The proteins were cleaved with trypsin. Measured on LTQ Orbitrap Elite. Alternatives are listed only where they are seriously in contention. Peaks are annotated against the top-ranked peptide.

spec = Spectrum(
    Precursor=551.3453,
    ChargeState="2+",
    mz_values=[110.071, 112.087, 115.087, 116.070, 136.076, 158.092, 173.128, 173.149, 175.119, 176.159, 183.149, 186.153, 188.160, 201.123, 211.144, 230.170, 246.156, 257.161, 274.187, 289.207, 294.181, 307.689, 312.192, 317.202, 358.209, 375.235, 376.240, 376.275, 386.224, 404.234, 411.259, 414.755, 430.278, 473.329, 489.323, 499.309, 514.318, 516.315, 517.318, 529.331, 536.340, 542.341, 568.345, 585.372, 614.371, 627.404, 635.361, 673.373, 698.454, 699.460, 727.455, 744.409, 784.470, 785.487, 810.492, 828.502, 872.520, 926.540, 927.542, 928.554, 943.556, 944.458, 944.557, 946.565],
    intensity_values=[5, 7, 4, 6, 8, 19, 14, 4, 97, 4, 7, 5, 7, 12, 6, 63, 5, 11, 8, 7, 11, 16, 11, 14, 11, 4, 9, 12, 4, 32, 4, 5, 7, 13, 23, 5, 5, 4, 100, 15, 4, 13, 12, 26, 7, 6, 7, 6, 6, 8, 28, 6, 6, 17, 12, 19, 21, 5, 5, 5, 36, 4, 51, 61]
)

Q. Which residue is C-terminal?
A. Arginine (R)

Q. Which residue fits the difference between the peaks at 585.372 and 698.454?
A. Peak-to-peak difference 113.082; matches leucine or isoleucine (L/I), residue mass 113.084.

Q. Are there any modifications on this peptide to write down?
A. Yes, it has a TMT 6/10/11-plex tag on the N-terminus.

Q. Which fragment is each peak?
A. y1 +R 175.119, y2 +V 274.187, y3 +T 375.235, y5 +PI 585.372, y6 +I 698.454, y7 +S 785.487, b1 +[TMT6plex]-S 317.202, b2 +S 404.234, b3 +I 517.318, b4 +P 614.371, b5 +I 727.455, b6 +T 828.502, y1-NH3 158.092, y2-NH3 257.161, y3-NH3 358.209, y5-NH3 568.345, b2-H2O 386.224, b3-H2O 499.309, b6-H2O 810.492, a1 289.207, a2 376.240, a3 489.323, a5 699.460, precursor-H2O++ 542.341, int(SI-CO) 173.128, int(IP-CO) 183.149, int(SI) 201.123, int(IP) 211.144, int(PIT-H2O) 294.181, int(PIT) 312.192, int(SIPI) 411.259, imm R-NH3 112.087, tag ion 230.170

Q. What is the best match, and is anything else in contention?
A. [TMT6plex]-SSIPITVR
Match probability: 99%
Close rivals: n/a

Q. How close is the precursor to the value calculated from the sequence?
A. Compared with the calculated m/z (551.3451), the error amounts to +0.4 ppm.

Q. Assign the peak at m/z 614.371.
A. m/z 614.371 is b4: the first 4 residues (SSIP), charge 1+.